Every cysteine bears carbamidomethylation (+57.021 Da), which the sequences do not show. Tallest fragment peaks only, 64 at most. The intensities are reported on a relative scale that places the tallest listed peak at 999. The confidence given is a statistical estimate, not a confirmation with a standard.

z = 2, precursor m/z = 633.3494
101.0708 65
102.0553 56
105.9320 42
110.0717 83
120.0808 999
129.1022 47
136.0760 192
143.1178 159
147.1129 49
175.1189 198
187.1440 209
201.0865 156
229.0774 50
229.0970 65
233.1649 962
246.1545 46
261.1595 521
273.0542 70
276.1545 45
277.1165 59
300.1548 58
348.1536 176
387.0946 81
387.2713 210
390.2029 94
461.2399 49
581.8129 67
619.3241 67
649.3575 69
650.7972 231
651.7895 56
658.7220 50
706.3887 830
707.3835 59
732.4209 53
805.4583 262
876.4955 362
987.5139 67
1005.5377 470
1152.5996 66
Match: LFEAVGFDVLR (99%)
Formula: C60H92N14O16
Theoretical neutral mass: 1264.6816 Da
Precursor mass error: +2.1 ppm
Protein match: Probable arginine--tRNA ligase, cytoplasmic (rars-1, Q19825)
Species: Caenorhabditis elegans
Fragment ions: 102.0553 (imm. E) | 120.0808 (imm. F) | 175.1189 (y1) | 201.0865 (int. EA) | 233.1649 (a2) | 261.1595 (b2) | 277.1165 (int. FE) | 300.1548 (int. EAV) | 348.1536 (int. FEA) | 387.2713 (y3) | 390.2029 (b3) | 461.2399 (b4) | 706.3887 (y6) | 805.4583 (y7) | 876.4955 (y8) | 1005.5377 (y9) | 1152.5996 (y10)

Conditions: The sample was obtained from Caenorhabditis elegans. Recorded for this sample: material: whole animals, neuronal proteins labelled by TurboID; genotype: pan-neuronal pkc-1(A160E) gain of function; pan-neuronal TurboID; time: young adult; extract: streptavidin-enriched proteins, total peptides. The proteins were cleaved with trypsin. Spectra were acquired by HCD fragmentation; the instrument was Q Exactive HF.